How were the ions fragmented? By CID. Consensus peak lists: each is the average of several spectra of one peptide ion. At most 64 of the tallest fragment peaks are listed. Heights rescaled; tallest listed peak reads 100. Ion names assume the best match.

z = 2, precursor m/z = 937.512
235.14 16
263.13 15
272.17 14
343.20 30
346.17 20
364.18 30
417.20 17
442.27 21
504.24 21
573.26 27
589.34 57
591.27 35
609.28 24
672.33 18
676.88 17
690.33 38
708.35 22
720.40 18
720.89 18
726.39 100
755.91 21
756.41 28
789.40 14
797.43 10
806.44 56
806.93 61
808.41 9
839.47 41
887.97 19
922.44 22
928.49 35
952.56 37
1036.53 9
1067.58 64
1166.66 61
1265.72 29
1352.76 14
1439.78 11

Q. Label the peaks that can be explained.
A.
ion	m/z
y2	272.17
y3	343.20
y4	442.27
y5	589.34
y6	726.39
y7	839.47
y8	952.56
y9	1067.58
y10	1166.66
y11	1265.72
y12	1352.76
y12++	676.88
y13	1439.78
y13++	720.40
y14++	755.91
y15++	806.44
y16++	887.97
b2	263.13
b3	364.18
b6	609.28
b7	708.35
b9	922.44
y15-H2O++	797.43
b3-H2O	346.17
b4-H2O	417.20
b5-H2O	504.24
b6-H2O	591.27
b7-H2O	690.33
b8-H2O	789.40
a2	235.14
prec-H2O++	928.49
y13++ 13C	720.89
y14++ 13C	756.41
y15++ 13C	806.93

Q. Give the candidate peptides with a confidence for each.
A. VYTASSVVDLLHFVAPR
Estimated probability: 99%

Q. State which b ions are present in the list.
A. b2, b3, b6, b7 and b9.

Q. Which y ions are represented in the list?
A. y2, y3, y4, y5, y6, y7, y8, y9, y10, y11, y12, y13, y14, y15 and y16.

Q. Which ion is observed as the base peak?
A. m/z 726.39: y6, the last 6 residues (HFVAPR), charge 1+.

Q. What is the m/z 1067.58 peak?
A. Assignment for m/z 1067.58: y9, i.e. the last 9 residues (DLLHFVAPR), charge 1+.